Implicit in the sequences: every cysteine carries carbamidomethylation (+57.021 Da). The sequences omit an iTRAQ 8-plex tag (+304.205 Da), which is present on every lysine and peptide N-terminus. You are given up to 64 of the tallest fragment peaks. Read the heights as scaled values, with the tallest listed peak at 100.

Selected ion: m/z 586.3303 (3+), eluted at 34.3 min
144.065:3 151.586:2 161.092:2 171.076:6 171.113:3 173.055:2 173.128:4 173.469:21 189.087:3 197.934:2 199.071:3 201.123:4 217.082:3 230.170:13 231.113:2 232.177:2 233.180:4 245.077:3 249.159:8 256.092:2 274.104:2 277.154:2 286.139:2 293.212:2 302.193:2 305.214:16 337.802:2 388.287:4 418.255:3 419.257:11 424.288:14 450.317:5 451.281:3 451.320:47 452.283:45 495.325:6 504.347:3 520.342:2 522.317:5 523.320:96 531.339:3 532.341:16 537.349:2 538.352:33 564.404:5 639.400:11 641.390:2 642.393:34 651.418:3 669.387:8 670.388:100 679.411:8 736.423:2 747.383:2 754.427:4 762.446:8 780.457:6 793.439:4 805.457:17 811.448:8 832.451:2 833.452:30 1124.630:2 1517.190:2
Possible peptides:
  FAFYLGDTSK (prob. 99%)
Molecular formula: C69[13C]14H125N17[15N]2O22
Theoretical neutral mass: 1755.9657 Da
Explained intensity: 76%
Bond coverage: 9 of 9
Source protein: Saccharopepsin (PEP4, P07267)
Protein positions: 228-237
Neutral mass: 1755.969 Da
Annotation:
161.09,TS-CO internal
171.08,TS-H2O internal
171.11,LG internal
173.06,GD internal
189.09,TS internal
199.07,DT-H2O internal
217.08,DT internal
249.16,YL-CO internal
256.09,GDT-H2O internal
274.10,GDT internal
277.15,YL internal
286.14,LGD internal
305.21,cleaved tag
424.29,a1
451.32,y1
452.28,b1
495.33,a2
520.34,y2-H2O
523.32,b2
538.35,y2
639.40,y3
642.39,a3
670.39,b3
736.42,y4-H2O
754.43,y4
793.44,y5-H2O
805.46,a4
811.45,y5
833.45,b4

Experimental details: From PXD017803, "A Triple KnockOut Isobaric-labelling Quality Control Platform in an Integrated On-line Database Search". The analysed material came from Saccharomyces cerevisiae. Proteins were subjected to digestion with trypsin. Ion dissociation was performed by HCD.